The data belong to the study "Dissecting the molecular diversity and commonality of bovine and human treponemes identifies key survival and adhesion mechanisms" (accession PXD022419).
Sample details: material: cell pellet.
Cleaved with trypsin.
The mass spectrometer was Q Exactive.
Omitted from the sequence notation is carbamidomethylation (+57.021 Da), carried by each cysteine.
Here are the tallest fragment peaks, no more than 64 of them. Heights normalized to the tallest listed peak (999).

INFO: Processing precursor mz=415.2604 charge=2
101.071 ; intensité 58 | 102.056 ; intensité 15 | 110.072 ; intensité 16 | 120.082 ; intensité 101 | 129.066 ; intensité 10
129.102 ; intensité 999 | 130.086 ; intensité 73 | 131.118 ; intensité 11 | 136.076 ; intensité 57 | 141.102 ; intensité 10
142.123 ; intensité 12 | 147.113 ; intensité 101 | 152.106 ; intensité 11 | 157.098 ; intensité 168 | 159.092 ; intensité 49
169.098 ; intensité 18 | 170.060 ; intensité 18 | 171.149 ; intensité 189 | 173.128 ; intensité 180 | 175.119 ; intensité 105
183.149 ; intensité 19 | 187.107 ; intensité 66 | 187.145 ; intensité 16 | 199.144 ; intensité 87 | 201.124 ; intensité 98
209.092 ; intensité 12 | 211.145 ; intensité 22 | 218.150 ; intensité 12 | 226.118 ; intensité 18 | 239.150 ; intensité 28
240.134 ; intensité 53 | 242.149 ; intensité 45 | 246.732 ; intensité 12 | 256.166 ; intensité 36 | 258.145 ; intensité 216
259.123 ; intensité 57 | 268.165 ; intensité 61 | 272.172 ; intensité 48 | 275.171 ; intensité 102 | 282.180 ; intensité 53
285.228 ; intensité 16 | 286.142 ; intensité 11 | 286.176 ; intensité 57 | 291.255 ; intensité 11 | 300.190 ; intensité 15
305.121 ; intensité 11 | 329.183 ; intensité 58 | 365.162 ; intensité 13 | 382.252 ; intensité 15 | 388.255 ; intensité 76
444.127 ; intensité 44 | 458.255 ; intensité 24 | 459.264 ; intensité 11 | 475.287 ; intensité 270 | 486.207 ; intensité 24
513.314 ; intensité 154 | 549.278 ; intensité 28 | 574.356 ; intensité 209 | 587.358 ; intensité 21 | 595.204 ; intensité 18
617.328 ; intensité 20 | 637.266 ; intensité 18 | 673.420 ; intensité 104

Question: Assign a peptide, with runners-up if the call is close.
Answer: GVVVSLQK
Confidence: secure, 99%

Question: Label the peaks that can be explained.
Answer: 101.071 -> imm Q | 129.102 -> a2 | 130.086 -> y1-NH3 | 147.113 -> y1 | 157.098 -> b2 | 169.098 -> int. VS-H2O | 171.149 -> int. VV-CO | 173.128 -> int. SL-CO | 187.107 -> int. VS | 199.144 -> int. VV | 201.124 -> int. SL | 242.149 -> int. LQ | 256.166 -> b3 | 258.145 -> y2-NH3 | 268.165 -> int. VVS-H2O | 275.171 -> y2 | 282.180 -> int. VSL-H2O | 286.176 -> int. VVS | 300.190 -> int. VSL | 329.183 -> int. SLQ | 388.255 -> y3 | 475.287 -> y4 | 574.356 -> y5 | 673.420 -> y6

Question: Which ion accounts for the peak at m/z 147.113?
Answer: m/z: 147.113 | Ion: y1 | Description: the last residue (K), charge 1+

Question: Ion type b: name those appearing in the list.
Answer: b2 and b3.